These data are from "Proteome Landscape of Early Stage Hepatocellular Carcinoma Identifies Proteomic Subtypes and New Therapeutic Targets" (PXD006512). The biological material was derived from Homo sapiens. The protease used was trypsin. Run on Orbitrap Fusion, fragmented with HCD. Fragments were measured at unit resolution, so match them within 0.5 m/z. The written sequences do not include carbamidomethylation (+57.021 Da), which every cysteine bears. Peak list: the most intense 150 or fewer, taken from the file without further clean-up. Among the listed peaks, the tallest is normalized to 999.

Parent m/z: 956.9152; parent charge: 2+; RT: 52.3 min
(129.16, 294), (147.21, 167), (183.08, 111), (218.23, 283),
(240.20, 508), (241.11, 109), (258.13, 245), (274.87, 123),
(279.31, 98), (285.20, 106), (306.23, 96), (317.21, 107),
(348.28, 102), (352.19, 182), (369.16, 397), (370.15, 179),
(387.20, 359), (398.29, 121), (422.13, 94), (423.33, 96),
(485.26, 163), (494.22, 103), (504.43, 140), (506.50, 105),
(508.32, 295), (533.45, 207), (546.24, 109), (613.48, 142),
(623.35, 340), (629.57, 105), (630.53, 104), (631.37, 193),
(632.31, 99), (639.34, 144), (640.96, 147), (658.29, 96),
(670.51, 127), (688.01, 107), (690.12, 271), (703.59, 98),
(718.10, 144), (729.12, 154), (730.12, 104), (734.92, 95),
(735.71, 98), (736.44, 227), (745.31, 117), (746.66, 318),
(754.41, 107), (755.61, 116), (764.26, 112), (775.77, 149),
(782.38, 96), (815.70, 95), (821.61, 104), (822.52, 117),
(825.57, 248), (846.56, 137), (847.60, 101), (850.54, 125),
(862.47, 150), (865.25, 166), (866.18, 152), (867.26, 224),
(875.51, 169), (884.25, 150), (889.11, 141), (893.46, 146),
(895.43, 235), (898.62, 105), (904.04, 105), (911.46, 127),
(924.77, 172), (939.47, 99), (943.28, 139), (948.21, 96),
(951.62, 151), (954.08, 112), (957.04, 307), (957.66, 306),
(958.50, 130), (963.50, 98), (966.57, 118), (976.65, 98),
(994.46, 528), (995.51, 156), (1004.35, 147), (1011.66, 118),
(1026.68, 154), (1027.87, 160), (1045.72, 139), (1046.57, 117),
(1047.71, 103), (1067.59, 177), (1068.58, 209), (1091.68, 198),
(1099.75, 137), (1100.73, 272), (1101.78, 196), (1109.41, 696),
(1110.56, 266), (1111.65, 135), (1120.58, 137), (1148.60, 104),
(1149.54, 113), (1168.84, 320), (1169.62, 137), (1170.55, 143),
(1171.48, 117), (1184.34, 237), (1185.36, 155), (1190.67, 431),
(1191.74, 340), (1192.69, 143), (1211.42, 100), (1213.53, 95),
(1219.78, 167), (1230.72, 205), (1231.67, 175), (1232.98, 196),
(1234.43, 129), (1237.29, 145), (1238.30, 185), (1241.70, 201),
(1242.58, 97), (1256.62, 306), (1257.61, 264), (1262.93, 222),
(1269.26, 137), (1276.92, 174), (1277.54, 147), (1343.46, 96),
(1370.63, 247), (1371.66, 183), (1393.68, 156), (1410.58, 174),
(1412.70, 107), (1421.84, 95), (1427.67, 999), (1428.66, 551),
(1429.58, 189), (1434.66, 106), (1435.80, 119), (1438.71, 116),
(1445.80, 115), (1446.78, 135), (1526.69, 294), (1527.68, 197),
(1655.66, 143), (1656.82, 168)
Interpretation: EQEVGNFDEEIDTTMR (0.99)
Error: +0.1 ppm
Matched intensity: 29%
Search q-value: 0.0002
Neutral mass: 1911.816 Da
Stretches of unproven order: E1-Q2, M15-R16
Fragment assignments: y12 (1427.67), y9 (1109.41), y12 M+1 (1428.66), y8 (994.46), b2-H2O (240.20), b3-H2O (369.16), b3 (387.20), y5 (623.35), y10 (1256.62), y4 (508.32), y13 (1526.69), y9 M+1 (1110.56), y10 M+1 (1257.61), y11 (1370.63), b2 (258.13), y6 (736.44), y13 M+1 (1527.68), y11 M+1 (1371.66), y12-NH3 (1410.58), y14 M+1 (1656.82), y8 M+1 (995.51), b6-H2O (639.34), y14 (1655.66), p-H2O^2 (948.21), y2 (306.23)